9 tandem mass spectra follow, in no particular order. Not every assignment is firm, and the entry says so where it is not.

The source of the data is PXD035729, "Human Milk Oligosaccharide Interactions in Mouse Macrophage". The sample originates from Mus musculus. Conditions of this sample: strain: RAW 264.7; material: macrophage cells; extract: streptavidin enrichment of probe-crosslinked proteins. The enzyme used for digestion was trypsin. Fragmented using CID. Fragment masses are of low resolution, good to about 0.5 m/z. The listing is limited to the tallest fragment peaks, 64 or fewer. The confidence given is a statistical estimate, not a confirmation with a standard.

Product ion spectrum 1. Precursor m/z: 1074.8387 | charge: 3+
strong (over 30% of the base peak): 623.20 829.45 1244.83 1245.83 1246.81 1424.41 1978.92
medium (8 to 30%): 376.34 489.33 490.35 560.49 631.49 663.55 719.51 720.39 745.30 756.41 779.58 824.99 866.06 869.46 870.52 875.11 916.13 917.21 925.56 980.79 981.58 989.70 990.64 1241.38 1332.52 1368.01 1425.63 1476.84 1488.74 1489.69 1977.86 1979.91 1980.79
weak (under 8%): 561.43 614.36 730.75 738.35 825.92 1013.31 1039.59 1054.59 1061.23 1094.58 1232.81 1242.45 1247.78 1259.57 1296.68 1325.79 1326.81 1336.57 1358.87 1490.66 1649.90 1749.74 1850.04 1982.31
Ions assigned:
376.34,y1
489.33,y2
560.49,y3
631.49,y4
730.75,y5
989.70,y8
1244.83,y11
623.20,y11^2
1326.81,b9
1489.69,b10
1649.90,b11
875.11,b12^2
925.56,b13^2
1978.92,b14
1296.68,b21^2
1332.52,b22^2
1368.01,b23^2
1424.41,b24^2
866.06,b12-H2O^2
1358.87,b23-H2O^2
990.64,y8 13C
1245.83,y11 13C
1490.66,b10 13C
1979.91,b14 13C
Assignment: (tmt)-MTEQ(deam)PMM(ox)C(cam)AYC(cam)VTEPSAGSDVAAIK(tmt)
Conf.: 0.40
Could also be: (tmt)-MTEQ(deam)PM(ox)MC(cam)AYC(cam)VTEPSAGSDVAAIK(tmt) (0.35); (tmt)-M(ox)TEQ(deam)PMMC(cam)AYC(cam)VTEPSAGSDVAAIK(tmt) (0.05)
Observed mass: 3221.494 Da

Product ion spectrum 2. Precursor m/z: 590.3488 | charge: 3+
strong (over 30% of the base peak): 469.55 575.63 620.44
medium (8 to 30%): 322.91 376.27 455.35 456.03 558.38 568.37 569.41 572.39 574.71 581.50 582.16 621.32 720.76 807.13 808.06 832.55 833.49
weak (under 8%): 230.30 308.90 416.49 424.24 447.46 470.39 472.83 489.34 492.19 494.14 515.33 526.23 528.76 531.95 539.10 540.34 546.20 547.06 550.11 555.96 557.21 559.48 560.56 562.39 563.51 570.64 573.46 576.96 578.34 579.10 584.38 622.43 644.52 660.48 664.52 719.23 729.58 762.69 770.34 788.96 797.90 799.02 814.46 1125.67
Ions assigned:
620.44,y6
832.55,y8
1125.67,y11
563.51,y11^2
644.52,b2
322.91,b2^2
469.55,b5^2
575.63,b7^2
762.69,b11^2
621.32,y6 13C
833.49,y8 13C
Assignment: (tmt)-GK(tmt)PPVPN(deam)STVSAR
Conf.: 0.95
Modifications: a TMT 6/10/11-plex tag on the N-terminus, a TMT 6/10/11-plex tag on K2 and deamidation on N7
Molecular formula: C72[13C]8H135N19[15N]2O23
Matched intensity: 40%
Observed mass: 1768.025 Da

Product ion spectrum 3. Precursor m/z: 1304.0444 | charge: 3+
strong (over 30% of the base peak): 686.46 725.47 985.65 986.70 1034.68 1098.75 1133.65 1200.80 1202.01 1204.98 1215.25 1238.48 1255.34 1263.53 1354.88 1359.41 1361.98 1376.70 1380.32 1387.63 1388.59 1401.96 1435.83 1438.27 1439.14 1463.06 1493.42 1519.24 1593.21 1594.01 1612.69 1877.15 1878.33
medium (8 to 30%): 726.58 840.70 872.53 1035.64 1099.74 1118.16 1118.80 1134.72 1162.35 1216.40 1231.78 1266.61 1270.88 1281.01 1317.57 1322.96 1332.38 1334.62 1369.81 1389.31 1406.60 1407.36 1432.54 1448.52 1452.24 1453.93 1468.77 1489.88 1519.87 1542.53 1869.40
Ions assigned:
725.47,y4
840.70,y5
1034.68,y7
1133.65,y8
1406.60,y22^2
1463.06,y23^2
1519.24,y24^2
1612.69,y25^2
686.46,b4
872.53,b5
985.65,b6
1098.75,b7
1238.48,b18^2
1332.38,b20^2
1438.27,b22^2
1593.21,b25^2
1453.93,y23-H2O^2
1118.16,y16^2 or y26^3
1035.64,y7 13C
1099.74,b7 13C
1134.72,y8 13C
Assignment: (tmt)-INTQWLLTSGTTEAN(deam)AWK(tmt)STLVGHDTFTK(tmt) at M+1
Conf.: 0.80
Could also be: (tmt)-INTQWLLTSGTTEANAWK(tmt)STLVGHDTFTK(tmt) at M+2 (0.05)
Observed mass: 3909.111 Da (M+1 peak)

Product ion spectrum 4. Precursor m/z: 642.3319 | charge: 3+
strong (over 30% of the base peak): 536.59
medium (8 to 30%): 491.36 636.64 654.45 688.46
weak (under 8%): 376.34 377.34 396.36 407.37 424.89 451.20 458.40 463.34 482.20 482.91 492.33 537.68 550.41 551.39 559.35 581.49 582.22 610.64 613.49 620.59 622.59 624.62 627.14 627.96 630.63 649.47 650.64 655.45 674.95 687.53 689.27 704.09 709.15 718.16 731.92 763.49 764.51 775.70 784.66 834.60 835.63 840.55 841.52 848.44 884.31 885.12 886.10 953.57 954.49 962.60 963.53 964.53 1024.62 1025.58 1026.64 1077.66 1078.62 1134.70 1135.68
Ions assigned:
376.34,y1
491.36,y2
654.45,y3
396.36,y4^2
963.53,y6
687.53,b4
834.60,b5
962.60,b6
1077.66,b7
1134.70,b8
377.34,y1 13C
492.33,y2 13C
655.45,y3 13C
835.63,b5 13C
964.53,y6 13C
1078.62,b7 13C
1135.68,b8 13C
Assignment: (tmt)-VETQFQN(deam)GHYDK(tmt)
Conf.: 0.95
Modifications: a TMT 6/10/11-plex tag on the N-terminus, deamidation on N7 and a TMT 6/10/11-plex tag on K12
Molecular formula: C80[13C]8H131N19[15N]2O27
Matched intensity: 24%
Observed mass: 1923.974 Da

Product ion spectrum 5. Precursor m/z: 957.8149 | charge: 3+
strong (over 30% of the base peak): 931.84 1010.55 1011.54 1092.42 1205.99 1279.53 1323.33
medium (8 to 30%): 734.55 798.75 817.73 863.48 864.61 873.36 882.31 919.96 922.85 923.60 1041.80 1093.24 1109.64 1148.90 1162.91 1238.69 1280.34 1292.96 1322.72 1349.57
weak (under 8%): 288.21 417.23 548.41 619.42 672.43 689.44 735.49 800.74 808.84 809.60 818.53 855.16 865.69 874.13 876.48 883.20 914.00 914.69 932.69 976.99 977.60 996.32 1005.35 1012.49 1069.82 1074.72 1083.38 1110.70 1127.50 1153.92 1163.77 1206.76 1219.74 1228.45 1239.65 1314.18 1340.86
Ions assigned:
288.21,y2
417.23,y3
548.41,y4
619.42,y5
734.55,y6
863.48,y7
1010.55,y8
1109.64,y9
1238.69,y10
798.75,y11^2
855.16,y12^2
1041.80,y15^2
1092.42,y16^2
1148.90,y17^2
1205.99,y18^2
1279.53,y19^2
1322.72,y20^2
689.44,b6
817.73,b12^2
931.84,b14^2
1005.35,b15^2
1069.82,b16^2
1162.91,b18^2
1292.96,b20^2
1349.57,b21^2
672.43,b6-NH3
922.85,b14-H2O^2
873.36,b13-H2O^2 or b13-NH3^2
882.31,b13^2 or y20^3
919.96,y21^3 or y13^2
735.49,y6 13C
1011.54,y8 13C
1110.70,y9 13C
1239.65,y10 13C
Assignment: NLSFNITEDELK(tmt)EVFEDAMEIR
Conf.: 0.99
Modifications: a TMT 6/10/11-plex tag on K12
Molecular formula: C123[13C]4H200N29[15N]O43S
Matched intensity: 68%
Observed mass: 2870.423 Da

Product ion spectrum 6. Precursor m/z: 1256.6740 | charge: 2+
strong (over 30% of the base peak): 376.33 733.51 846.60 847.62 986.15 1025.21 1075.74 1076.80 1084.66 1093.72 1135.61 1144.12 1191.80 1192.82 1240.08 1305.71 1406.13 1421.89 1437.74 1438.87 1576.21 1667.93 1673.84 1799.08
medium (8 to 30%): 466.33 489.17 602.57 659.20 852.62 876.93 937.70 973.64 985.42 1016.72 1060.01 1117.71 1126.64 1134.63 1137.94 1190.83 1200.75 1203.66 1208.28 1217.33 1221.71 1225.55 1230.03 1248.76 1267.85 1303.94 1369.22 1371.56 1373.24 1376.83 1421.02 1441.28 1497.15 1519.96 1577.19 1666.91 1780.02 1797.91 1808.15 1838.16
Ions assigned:
376.33,y1
602.57,y3
733.51,y4
846.60,y5
1075.74,y7
1190.83,y8
1303.94,y9
937.70,b8
1437.74,b13
1666.91,b15
1780.02,b16
1134.63,y18-H2O^2
1305.71,b12-NH3
1076.80,y7 13C
1438.87,b13 13C
Assignment: IITHPNFNGNTLDNDIMLIK(tmt)
Conf.: 0.90
Modifications: a TMT 6/10/11-plex tag on K20
Molecular formula: C109[13C]4H183N28[15N]O33S
Matched intensity: 32%
Observed mass: 2511.333 Da

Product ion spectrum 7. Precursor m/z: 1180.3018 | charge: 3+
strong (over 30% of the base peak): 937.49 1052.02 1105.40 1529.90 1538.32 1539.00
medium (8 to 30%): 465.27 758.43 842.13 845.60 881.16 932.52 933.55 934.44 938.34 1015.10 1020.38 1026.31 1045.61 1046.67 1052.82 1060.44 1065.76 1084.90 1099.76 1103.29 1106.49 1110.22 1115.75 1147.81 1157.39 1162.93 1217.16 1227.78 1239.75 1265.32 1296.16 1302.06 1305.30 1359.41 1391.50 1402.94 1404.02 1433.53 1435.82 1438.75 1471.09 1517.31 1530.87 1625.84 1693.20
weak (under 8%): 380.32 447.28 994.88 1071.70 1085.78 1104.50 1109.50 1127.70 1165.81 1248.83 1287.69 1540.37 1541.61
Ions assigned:
758.43,y7
845.60,y8
932.52,y9
1045.61,y10
1402.94,y11
994.88,y16^2
1052.02,y17^2
1109.50,y18^2
1165.81,y19^2
1302.06,y22^2
1071.70,y27^3
1105.40,y28^3
465.27,b4
937.49,b8
1391.50,b23^2
447.28,b4-H2O
933.55,y9 13C
938.34,b8 13C
Assignment: IITHPNFNGNTLDNDIMLIK(tmt)LSSPATLNSR
Conf.: 0.90
Modifications: a TMT 6/10/11-plex tag on K20
Molecular formula: C152[13C]4H257N42[15N]O48S
Matched intensity: 29%
Observed mass: 3537.884 Da

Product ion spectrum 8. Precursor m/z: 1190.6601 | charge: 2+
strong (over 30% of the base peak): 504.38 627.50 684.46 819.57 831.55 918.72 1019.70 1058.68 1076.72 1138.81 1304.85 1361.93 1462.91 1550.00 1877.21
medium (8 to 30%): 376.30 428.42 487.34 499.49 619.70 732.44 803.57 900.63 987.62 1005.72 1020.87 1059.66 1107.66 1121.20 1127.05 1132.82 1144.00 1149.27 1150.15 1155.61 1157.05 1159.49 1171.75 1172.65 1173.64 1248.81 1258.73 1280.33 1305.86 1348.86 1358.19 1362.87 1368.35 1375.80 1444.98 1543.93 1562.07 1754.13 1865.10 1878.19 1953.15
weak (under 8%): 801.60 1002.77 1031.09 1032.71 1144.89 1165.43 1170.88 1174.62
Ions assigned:
376.30,y1
504.38,y2
819.57,y5
1019.70,y7
1132.82,y8
1304.85,y10
1375.80,y11
1462.91,y12
1550.00,y13
1754.13,y15
1953.15,y17
428.42,b2
499.49,b3
627.50,b4
684.46,b5
831.55,b6
1005.72,b8
1076.72,b9
1248.81,b11
1361.93,b12
1562.07,b14
1877.21,b17
487.34,y2-NH3
801.60,y5-H2O
1002.77,y7-NH3
1171.75,y9-H2O
1865.10,y16-NH3
987.62,b8-H2O
1058.68,b9-H2O
1173.64,b10-H2O
1543.93,b14-H2O
803.57,a6
900.63,b7-H2O or y6-H2O
918.72,y6 or b7
1444.98,b13-H2O or y12-H2O
1020.87,y7 13C
1172.65,y9-H2O 13C
1305.86,y10 13C
1362.87,b12 13C
1878.19,b17 13C
Assignment: (tmt)-VVAQGFSSAN(deam)GITVSLDQK(tmt)
Conf.: 0.95
Modifications: a TMT 6/10/11-plex tag on the N-terminus, deamidation on N10 and a TMT 6/10/11-plex tag on K19
Molecular formula: C99[13C]8H176N24[15N]2O34
Matched intensity: 76%
Observed mass: 2379.306 Da

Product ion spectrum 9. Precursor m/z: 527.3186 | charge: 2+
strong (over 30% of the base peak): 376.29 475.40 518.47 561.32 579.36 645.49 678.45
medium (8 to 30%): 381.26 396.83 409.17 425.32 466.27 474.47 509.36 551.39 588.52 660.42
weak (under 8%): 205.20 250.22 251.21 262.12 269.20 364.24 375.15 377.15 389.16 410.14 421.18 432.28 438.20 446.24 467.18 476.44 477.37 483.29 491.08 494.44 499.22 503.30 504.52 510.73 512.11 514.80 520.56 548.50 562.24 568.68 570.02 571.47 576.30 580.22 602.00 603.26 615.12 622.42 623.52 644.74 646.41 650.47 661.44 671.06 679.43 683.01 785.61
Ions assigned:
376.29,y1
475.40,y2
588.52,y3
645.49,y4
396.83,y5^2
425.32,y6^2
262.12,b3
409.17,b4
466.27,b5
579.36,b6
678.45,b7
561.32,b6-H2O
660.42,b7-H2O
381.26,a4
551.39,a6
650.47,a7
518.47,parent-H2O^2
377.15,y1 13C
410.14,b4 13C
467.18,b5 13C
476.44,y2 13C
562.24,b6-H2O 13C
580.22,b6 13C
646.41,y4 13C
661.44,b7-H2O 13C
679.43,b7 13C
Assignment: GFGFGLVK(tmt)
Conf.: 0.99
Modifications: a TMT 6/10/11-plex tag on K8
Molecular formula: C49[13C]4H81N10[15N]O11
Matched intensity: 84%
Observed mass: 1052.623 Da